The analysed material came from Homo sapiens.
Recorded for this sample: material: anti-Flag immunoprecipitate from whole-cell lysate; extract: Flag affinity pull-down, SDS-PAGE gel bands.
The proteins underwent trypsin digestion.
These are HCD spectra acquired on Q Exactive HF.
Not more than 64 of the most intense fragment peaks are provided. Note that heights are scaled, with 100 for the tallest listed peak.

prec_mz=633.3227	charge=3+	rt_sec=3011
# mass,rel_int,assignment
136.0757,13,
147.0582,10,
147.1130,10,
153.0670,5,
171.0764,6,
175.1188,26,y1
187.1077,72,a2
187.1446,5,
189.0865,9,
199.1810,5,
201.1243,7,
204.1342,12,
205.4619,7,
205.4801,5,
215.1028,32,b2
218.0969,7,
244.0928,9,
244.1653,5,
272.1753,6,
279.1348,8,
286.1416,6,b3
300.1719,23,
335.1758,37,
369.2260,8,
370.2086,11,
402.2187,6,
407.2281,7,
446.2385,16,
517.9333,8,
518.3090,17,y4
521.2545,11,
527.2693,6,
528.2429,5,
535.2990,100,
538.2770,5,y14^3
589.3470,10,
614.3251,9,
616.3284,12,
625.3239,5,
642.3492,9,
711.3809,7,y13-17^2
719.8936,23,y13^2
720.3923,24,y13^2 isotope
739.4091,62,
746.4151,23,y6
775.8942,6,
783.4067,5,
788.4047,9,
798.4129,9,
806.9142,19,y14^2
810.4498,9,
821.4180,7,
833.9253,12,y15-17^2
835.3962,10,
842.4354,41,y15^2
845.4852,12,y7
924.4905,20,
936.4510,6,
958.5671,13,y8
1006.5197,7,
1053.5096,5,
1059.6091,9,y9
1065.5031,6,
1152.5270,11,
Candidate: DVAC[+71.0371]GANHTLVLDSQKR
Reliability: strong
PTMs: propionamide on C4; Precursor error: -0.7 ppm; Intensity explained: 37%; Bonds covered: 9 of 16; From protein: Protein RCC2 (RCC2, Q9P258); Position in protein: 334-350; Organism: Homo sapiens; Precursor neutral mass: 1896.946 Da; Order not shown by the fragments: D1-V2, G5-H8, L12-D13, S14-K16